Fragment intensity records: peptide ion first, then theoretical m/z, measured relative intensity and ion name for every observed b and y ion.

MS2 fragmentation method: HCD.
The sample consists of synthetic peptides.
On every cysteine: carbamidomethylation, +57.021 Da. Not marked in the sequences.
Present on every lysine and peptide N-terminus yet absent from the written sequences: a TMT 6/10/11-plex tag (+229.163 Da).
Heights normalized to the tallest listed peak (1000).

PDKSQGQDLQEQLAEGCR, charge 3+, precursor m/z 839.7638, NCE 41
175.119 [140] (y1)
335.150 [20] (y2)
392.171 [320] (y3)
400.258 [40] (b3++)
442.250 [310] (b2)
443.774 [40] (b4++)
507.803 [90] (b5++)
521.214 [90] (y4)
536.314 [80] (b6++)
592.251 [210] (y5)
600.343 [110] (b7++)
657.856 [1000] (b8++)
705.335 [170] (y6)
714.398 [190] (b9++)
778.428 [210] (b10++)
799.508 [30] (b3)
816.376 [70] (y14++)
833.393 [220] (y7)
842.949 [190] (b11++)
886.540 [20] (b4)
906.978 [120] (b12++)
962.436 [230] (y8)
963.520 [20] (b13++)
1014.598 [50] (b5)
1038.521 [110] (y16++)
1071.620 [20] (b6)
1090.495 [170] (y9)
1172.086 [50] (b17++)
1199.678 [30] (b7)
1203.579 [420] (y10)
1314.705 [100] (b8)
1318.606 [100] (y11)
1427.789 [30] (b9)
1446.664 [30] (y12)
1503.686 [100] (y13)
1631.744 [20] (y14)
1718.776 [40] (y15)

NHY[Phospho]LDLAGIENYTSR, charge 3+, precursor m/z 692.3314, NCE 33
175.119 [30] (y1)
241.140 [20] (b2++)
262.151 [20] (y2)
344.213 [10] (b1)
362.654 [160] (b3++)
363.199 [30] (y3)
419.197 [80] (b4++)
476.710 [1000] (b5++)
481.272 [60] (b2)
526.262 [30] (y4)
533.252 [200] (b6++)
568.771 [90] (b7++)
597.281 [140] (b8++)
640.305 [90] (y5)
724.302 [20] (b3)
769.348 [150] (y6)
882.432 [40] (y7)
939.453 [240] (y8)
952.413 [70] (b5)
1010.490 [120] (y9)
1065.497 [20] (b6)
1123.574 [30] (y10)
1193.555 [20] (b8)
1238.601 [30] (y11)

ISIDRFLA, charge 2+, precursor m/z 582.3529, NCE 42
203.139 [210] (y2)
343.254 [520] (b1)
350.207 [30] (y3)
407.753 [1000] (b5++)
430.286 [590] (b2)
481.287 [160] (b6++)
506.309 [1000] (y4)
537.829 [90] (b7++)
543.370 [510] (b3)
621.336 [80] (y5)
658.397 [770] (b4)
734.420 [80] (y6)
821.452 [500] (y7)

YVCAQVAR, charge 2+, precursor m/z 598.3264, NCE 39
175.119 [1000] (y1)
246.156 [60] (y2)
393.234 [400] (b1)
492.302 [290] (b2)
544.320 [140] (y5)
652.333 [380] (b3)
704.351 [190] (y6)
723.370 [430] (b4)
803.419 [370] (y7)
851.428 [530] (b5)
950.497 [100] (b6)
1021.534 [200] (b7)

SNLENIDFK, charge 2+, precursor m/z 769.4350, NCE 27
317.202 [133] (b1)
376.276 [200] (y1)
431.245 [133] (b2)
523.344 [1000] (y2)
544.329 [133] (b3)
638.371 [133] (y3)
673.372 [200] (b4)
787.415 [67] (b5)
865.498 [133] (y5)
900.499 [67] (b6)
1015.526 [400] (b7)

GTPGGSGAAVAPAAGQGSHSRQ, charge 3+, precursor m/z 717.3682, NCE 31
303.178 [30] (y2)
388.239 [136] (b2)
390.210 [76] (y3)
400.194 [15] (y7++)
428.705 [61] (y8++)
464.223 [106] (y9++)
499.742 [45] (y10++)
527.268 [45] (y4)
542.314 [15] (b4)
548.268 [1000] (y11++)
583.787 [318] (y12++)
599.335 [30] (b5)
614.300 [30] (y5)
633.321 [30] (y13++)
668.839 [15] (y14++)
671.322 [91] (y6)
686.367 [30] (b6)
743.389 [121] (b7)
799.381 [30] (y7)
814.426 [151] (b8)
856.402 [151] (y8)
885.463 [439] (b9)
927.439 [91] (y9)
984.531 [167] (b10)
998.476 [61] (y10)
1055.568 [273] (b11)
1095.529 [742] (y11)
1166.566 [182] (y12)
1265.635 [45] (y13)

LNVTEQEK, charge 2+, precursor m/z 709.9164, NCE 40
343.254 [710] (b1)
376.276 [650] (y1)
457.297 [1000] (b2)
505.318 [300] (y2)
556.366 [390] (b3)
633.377 [320] (y3)
657.413 [260] (b4)
762.419 [230] (y4)
786.456 [320] (b5)
863.467 [380] (y5)
914.514 [170] (b6)
962.536 [100] (y6)
1043.557 [110] (b7)
1076.578 [200] (y7)

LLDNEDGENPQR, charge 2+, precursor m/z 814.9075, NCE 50
175.119 [1000] (y1)
303.178 [60] (y2)
343.254 [830] (b1)
400.230 [330] (y3)
456.338 [230] (b2)
514.273 [160] (y4)
571.365 [480] (b3)
685.408 [150] (b4)
700.337 [170] (y6)
814.451 [40] (b5)
929.478 [50] (b6)
986.499 [20] (b7)

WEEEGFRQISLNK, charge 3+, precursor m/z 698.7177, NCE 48
376.276 [900] (y1)
416.250 [800] (b1)
490.319 [700] (y2)
545.292 [1000] (b2)
582.288 [100] (b7++)
603.403 [280] (y3)
674.335 [740] (b3)
690.435 [480] (y4)
803.377 [500] (b4)
803.519 [100] (y5)
860.399 [650] (b5)
1007.467 [160] (b6)